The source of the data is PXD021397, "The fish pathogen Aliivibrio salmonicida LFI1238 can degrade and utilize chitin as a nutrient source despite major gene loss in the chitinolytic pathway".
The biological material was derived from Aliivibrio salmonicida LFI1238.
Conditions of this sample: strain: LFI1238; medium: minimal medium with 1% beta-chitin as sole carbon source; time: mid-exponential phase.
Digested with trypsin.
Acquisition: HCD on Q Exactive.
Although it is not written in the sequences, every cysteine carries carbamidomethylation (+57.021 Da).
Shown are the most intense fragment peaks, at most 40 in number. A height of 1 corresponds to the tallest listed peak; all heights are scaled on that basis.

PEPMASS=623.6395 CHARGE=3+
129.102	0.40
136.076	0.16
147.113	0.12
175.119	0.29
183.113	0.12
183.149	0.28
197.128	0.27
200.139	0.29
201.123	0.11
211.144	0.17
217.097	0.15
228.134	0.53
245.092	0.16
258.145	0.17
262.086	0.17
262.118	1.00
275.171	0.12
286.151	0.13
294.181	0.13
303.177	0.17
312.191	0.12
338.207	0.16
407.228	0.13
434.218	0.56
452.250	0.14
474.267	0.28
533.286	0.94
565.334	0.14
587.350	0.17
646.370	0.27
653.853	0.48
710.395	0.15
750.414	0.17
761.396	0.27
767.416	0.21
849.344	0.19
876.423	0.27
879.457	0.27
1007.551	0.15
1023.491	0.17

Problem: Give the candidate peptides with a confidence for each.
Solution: FNIPITCFDDIVMQR (99%)

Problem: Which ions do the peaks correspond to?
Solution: b(2) 262.118; y(4) 533.286; y(3) 434.218; NI internal 228.134; y(1) 175.119; NI-CO internal 200.139; IP-CO internal 183.149; y(6) 761.396; y(5) 646.370; y(7) 876.423; TC internal 262.086; y(2) 303.177; IP internal 211.144; y(8) 1023.491; b(2)-NH3 245.092; y(2)-NH3 286.151; PIT-H2O internal 294.181; PIT internal 312.191

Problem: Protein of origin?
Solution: HTH-type transcriptional regulator HexR (hexR, B6EHQ5), residues 153 to 167.